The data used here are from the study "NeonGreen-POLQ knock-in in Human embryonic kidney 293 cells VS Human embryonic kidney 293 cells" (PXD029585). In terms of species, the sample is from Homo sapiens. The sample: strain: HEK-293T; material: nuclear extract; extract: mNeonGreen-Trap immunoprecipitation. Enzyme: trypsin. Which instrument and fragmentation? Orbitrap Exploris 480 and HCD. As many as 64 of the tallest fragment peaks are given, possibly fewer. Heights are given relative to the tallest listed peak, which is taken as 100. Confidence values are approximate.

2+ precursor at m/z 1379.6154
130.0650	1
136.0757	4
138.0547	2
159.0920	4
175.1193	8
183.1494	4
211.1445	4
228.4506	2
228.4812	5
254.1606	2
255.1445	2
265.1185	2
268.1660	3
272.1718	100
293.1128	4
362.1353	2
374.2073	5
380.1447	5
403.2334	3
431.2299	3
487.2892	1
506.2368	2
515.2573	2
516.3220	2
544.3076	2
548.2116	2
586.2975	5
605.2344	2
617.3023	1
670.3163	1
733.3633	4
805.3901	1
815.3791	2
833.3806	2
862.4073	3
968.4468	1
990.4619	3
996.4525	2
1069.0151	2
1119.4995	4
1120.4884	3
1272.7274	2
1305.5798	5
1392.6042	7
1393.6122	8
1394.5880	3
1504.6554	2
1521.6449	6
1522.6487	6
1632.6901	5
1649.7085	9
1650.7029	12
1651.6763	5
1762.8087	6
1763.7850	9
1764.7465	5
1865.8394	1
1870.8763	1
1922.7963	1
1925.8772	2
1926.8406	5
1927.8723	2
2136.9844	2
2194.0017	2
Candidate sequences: {"YESWGPLYIQESGEEQEFAQDPR": "99%"}
Monoisotopic mass: 2757.2195 Da
Share of listed intensity explained: 79%
Bond coverage: 16 of 22
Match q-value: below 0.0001
Precursor neutral mass: 2757.216 Da
Order not shown by the fragments: Y1-E2, W4-L7, G13-E14, Q20-D21
Fragment assignments:
m/z 136.0757: Imm-Y
m/z 159.0920: Imm-W
m/z 175.1193: y1
m/z 183.1494: internal PL-CO
m/z 211.1445: internal PL
m/z 254.1606: y2-H2O
m/z 255.1445: y2-NH3
m/z 265.1185: a2
m/z 268.1660: internal GPL
m/z 272.1718: y2
m/z 293.1128: b2
m/z 362.1353: b3-H2O
m/z 374.2073: internal PLY
m/z 380.1447: b3
m/z 431.2299: internal GPLY
m/z 487.2892: internal PLYI
m/z 515.2573: y4
m/z 548.2116: b4-H2O
m/z 586.2975: y5
m/z 605.2344: b5-H2O
m/z 733.3633: y6
m/z 805.3901: a7
m/z 815.3791: b7-H2O
m/z 833.3806: b7
m/z 862.4073: y7
m/z 968.4468: a8
m/z 990.4619: y8
m/z 996.4525: b8
m/z 1119.4995: y9
m/z 1305.5798: y11
m/z 1392.6042: y12
m/z 1393.6122: y12 iso1
m/z 1521.6449: y13
m/z 1522.6487: y13 iso1
m/z 1632.6901: y14-NH3
m/z 1649.7085: y14
m/z 1650.7029: y14 iso1
m/z 1762.8087: y15
m/z 1925.8772: y16